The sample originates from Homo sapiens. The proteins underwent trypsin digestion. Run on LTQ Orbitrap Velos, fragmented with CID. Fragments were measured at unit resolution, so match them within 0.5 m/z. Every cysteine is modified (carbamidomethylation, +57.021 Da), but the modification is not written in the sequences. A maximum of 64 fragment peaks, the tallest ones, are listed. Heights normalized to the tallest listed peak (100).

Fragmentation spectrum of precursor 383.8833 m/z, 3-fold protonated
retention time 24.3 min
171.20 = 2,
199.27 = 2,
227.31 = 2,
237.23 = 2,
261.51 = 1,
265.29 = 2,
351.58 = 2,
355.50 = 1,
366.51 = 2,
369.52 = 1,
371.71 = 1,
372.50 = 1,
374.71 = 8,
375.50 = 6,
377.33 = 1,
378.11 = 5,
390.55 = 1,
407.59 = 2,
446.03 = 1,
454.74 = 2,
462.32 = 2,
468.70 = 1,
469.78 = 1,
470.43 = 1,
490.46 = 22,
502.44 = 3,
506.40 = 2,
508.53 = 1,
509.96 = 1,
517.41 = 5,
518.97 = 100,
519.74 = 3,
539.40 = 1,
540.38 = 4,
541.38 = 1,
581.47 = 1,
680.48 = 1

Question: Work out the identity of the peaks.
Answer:
  517.41 y4
  454.74 y7++ +EVY
  518.97 y9++ +GA
  490.46 y8++ or b9-H2O++
  378.11 parent-H2O+++

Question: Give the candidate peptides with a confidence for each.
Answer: {"IGAEVYHNLK[Label:13C(6)]": "confident, 99%"}